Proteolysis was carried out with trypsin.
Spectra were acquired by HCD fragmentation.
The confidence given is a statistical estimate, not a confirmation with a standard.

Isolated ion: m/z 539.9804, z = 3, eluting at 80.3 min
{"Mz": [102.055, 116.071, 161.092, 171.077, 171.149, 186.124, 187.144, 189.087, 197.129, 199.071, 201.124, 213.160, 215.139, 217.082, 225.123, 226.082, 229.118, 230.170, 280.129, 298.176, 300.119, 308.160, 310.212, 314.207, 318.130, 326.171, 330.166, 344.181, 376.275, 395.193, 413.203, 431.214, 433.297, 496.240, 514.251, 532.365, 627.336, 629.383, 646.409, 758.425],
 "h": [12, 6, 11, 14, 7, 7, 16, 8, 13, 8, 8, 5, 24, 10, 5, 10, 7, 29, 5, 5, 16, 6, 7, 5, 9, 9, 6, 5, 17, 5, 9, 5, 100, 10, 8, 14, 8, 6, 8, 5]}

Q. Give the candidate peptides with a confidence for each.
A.
1. TSELTLVVENVGK[+229.1629] (prob. 99%)

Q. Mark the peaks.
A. y1 at 376.28 | y2 at 433.30 | y3 at 532.37 | y4 at 646.41 | b2 at 189.09 | b3 at 318.13 | b4 at 431.21 | y4-NH3 at 629.38 | y5-NH3 at 758.43 | b2-H2O at 171.08 | b3-H2O at 300.12 | b4-H2O at 413.20 | b5-H2O at 514.25 | b6-H2O at 627.34 | a2 at 161.09 | internal LT-CO at 187.14 | internal LT-H2O at 197.13 | internal SE-H2O at 199.07 | internal VE-CO at 201.12 | internal LV at 213.16 | internal LT at 215.14 | internal SE at 217.08 | internal VE at 229.12 | internal TLV at 314.21 | internal ELT-H2O at 326.17 | internal SEL at 330.17 | internal ELT at 344.18 | immonium E at 102.06 | tag ion at 230.17

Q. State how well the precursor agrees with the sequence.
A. Expected m/z 539.9802; deviation +0.4 ppm.